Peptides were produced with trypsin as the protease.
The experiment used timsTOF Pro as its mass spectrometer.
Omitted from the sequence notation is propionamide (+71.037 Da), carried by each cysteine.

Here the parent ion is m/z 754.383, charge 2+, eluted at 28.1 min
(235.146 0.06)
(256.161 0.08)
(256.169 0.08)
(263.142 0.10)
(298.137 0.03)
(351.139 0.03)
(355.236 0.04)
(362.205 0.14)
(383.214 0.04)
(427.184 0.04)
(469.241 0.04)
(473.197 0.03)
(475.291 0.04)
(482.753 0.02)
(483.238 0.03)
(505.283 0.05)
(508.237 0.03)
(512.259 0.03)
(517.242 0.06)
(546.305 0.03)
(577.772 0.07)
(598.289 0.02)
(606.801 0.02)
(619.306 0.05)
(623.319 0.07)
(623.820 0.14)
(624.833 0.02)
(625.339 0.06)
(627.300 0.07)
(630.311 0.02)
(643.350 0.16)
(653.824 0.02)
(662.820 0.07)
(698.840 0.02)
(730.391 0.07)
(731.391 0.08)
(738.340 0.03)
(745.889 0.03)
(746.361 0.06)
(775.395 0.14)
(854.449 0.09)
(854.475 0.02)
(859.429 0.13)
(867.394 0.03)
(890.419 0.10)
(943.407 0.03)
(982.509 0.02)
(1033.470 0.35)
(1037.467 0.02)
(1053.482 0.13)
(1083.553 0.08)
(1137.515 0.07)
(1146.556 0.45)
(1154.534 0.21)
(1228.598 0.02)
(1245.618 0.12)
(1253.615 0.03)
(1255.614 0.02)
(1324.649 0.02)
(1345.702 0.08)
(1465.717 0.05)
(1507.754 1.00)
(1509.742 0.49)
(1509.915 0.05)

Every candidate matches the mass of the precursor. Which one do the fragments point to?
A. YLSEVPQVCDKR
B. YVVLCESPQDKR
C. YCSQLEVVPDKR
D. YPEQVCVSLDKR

Best fit: B
Tally of matched b and y ions: 0 for A, 12 for B, 0 for C and 1 for D.

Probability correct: 0.99
Labelled peaks: 1507.754 = p, 1146.556 = y9, 1033.470 = y8, 643.350 = y5, 362.205 = b3, 859.429 = y7, 1245.618 = y10, 263.142 = b2, 623.319 = y10++, 730.391 = y6, 235.146 = a2, 625.339 = y5-H2O, 517.242 = y8++, 475.291 = b4, 469.241 = int PQDK, 546.305 = y4, 508.237 = y8-H2O++, 1228.598 = y10-NH3